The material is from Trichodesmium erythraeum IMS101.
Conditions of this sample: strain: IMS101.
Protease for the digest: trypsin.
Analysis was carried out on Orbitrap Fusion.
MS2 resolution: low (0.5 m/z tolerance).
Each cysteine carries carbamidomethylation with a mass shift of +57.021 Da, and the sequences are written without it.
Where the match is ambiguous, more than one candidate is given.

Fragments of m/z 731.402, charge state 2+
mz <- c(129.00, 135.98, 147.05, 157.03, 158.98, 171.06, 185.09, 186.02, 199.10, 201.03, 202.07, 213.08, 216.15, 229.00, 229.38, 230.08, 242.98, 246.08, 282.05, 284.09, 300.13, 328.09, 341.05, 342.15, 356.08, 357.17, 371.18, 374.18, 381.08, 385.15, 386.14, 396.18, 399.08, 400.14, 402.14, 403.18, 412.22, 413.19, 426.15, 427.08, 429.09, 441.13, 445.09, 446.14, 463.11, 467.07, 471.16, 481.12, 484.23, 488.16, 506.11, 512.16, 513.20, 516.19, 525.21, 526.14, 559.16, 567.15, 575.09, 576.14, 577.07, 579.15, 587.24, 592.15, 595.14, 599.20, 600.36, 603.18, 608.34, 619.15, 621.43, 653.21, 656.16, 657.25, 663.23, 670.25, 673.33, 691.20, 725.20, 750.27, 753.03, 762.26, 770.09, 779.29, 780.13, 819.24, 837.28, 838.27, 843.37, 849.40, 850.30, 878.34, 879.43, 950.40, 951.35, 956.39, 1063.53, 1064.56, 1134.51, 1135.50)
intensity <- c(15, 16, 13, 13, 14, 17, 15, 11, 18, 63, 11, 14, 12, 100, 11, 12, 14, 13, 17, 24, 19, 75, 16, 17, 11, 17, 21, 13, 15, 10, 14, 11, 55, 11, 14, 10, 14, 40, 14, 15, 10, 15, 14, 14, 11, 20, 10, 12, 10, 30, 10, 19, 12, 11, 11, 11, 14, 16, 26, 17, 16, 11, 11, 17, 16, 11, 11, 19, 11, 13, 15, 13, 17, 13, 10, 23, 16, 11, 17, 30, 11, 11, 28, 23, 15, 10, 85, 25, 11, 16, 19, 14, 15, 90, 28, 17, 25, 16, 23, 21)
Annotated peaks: 147.05 (y(1) +K); 246.08 (y(2) +V); 374.18 (y(3) +Q); 488.16 (y(4) +N); 603.18 (y(5) +D); 750.27 (y(6) +F); 837.28 (y(7) +S); 950.40 (y(8) +I); 1063.53 (y(9) +I); 1134.51 (y(10) +A); 229.00 (b(2) +VE); 328.09 (b(3) +V); 399.08 (b(4) +A); 512.16 (b(5) +I); 129.00 (y(1)-H2O); 356.08 (y(3)-H2O); 471.16 (y(4)-NH3); 381.08 (b(4)-H2O); 956.39 (b(9)-H2O); 201.03 (a(2)); 300.13 (a(3)); 484.23 (a(5)); 400.14 (b(4) 13C); 838.27 (y(7) 13C); 951.35 (y(8) 13C); 1064.56 (y(9) 13C)
Peptide: VEVAIISFDNQVK [firm, 99%]
Mods: none
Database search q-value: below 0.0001
Organism: Trichodesmium erythraeum